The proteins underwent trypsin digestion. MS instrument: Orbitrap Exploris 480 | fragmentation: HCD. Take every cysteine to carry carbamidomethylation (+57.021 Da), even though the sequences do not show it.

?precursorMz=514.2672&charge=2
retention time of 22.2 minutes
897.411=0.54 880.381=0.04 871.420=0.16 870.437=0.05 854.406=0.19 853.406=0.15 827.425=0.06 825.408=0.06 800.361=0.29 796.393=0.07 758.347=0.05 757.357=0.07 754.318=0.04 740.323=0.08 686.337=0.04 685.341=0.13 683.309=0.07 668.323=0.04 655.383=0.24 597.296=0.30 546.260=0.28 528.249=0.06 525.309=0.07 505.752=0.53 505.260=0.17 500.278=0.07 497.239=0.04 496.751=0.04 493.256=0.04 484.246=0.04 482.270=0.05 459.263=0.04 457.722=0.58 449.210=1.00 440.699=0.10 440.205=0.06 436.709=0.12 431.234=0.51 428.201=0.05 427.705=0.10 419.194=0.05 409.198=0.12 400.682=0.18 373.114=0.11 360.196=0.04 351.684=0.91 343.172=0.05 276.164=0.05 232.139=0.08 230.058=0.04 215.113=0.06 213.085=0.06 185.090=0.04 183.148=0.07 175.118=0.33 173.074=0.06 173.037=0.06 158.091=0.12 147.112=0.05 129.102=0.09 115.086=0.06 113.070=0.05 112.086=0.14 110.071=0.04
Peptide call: IPDRDAQGR
Match probability: 90%
Modified residues: none; Molecular formula: C41H70N16O15; Theoretical neutral mass: 1026.5207 Da; Mass error: -0.8 ppm; Backbone bonds with an ion: 8 of 8; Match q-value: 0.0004; Peptide ends: one end was not made by the enzyme; Residues the ladder does not order: none
Peak labels: y1 (175.118), y2 (232.139), y3 (360.196), y4 (431.234), y5 (546.260), y6(2+) (351.684), y7(2+) (409.198), y8(2+) (457.722), b4 (482.270), b5 (597.296), b7 (796.393), b8 (853.406), y1-NH3 (158.091), y2-NH3 (215.113), y3-NH3 (343.172), y5-H2O (528.249), y7-NH3 (800.361), y7-NH3(2+) (400.682), y8-NH3 (897.411), y8-NH3(2+) (449.210), a2 (183.148), prec-H2O(2+) (505.260), prec-NH3(2+) (505.752), internal-PD-CO (185.090), internal-PD (213.085), internal-PDRDAQ (683.309), immonium R-NH3 (112.086)